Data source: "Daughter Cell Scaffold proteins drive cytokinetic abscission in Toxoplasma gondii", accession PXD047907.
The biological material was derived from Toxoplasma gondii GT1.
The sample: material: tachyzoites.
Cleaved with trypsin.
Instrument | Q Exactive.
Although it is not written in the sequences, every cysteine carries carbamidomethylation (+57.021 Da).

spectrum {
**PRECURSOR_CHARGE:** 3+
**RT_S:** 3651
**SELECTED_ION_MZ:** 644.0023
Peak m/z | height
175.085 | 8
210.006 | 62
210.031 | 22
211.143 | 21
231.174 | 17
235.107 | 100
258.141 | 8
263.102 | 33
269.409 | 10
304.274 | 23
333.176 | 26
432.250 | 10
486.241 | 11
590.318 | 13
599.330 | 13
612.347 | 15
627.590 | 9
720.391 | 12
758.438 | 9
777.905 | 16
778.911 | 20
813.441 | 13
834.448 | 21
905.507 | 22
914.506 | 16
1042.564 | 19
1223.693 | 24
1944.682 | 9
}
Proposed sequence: DFLDFLHHFVNLVGEK (0.99)
PTMs: none; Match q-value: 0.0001; Organism: Toxoplasma gondii; Precursor neutral mass: 1928.985 Da
What each peak is: 235.107 (a2), 263.102 (b2), 333.176 (y3), 905.507 (y8), 834.448 (y14^2+), 1042.564 (y9), 777.905 (y13^2+), 590.318 (y10^2+), 720.391 (y12^2+), 758.438 (y7), 258.141 (y2-18)